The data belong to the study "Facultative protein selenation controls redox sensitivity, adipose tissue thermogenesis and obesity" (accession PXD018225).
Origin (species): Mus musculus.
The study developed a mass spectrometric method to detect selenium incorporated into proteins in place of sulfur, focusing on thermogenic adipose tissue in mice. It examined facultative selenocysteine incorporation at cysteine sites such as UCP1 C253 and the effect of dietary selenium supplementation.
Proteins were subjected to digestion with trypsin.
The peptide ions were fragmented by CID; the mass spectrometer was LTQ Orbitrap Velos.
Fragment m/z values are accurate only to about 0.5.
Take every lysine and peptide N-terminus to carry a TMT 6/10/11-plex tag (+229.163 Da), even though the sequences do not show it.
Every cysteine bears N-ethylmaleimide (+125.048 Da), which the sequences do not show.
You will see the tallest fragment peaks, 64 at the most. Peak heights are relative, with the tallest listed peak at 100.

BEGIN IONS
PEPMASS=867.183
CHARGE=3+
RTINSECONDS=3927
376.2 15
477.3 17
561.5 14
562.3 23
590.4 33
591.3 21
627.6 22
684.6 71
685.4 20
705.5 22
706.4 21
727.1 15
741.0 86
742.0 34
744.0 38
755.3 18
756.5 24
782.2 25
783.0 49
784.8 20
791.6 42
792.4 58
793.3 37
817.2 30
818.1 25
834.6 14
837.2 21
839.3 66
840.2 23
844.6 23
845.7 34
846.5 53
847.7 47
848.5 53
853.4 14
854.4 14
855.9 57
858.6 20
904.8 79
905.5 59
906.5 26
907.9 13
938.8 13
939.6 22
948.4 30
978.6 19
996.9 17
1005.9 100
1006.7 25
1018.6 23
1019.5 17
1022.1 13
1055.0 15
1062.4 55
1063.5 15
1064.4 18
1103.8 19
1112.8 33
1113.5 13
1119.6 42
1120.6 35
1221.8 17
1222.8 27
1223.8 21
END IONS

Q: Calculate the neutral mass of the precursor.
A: (m/z − 1.00728) × 3 = 2598.527 Da.

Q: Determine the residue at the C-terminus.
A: Lysine, i.e. K.

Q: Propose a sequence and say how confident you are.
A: KNGGLGHMNITLLSDITK
Reliability: confident, 99%

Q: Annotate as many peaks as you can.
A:
mz,ion
376.2,y1
477.3,y2
590.4,y3
684.6,b9++
705.5,y4
741.0,b10++
791.6,b11++
792.4,y5
793.3,y5 iso1
904.8,b13++
948.4,b14++
1005.9,b15++
1018.6,y7
1019.5,y7 iso1
1062.4,b16++
1103.8,b17-H2O++
1112.8,b17++
1119.6,y8
1120.6,y8 iso1

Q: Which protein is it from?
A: Thioredoxin-dependent peroxide reductase, mitochondrial (Prdx3, P20108), residues 150 to 167.

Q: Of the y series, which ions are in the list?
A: y1, y2, y3, y4, y5, y7 and y8.

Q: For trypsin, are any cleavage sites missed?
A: 1 missed, following K1.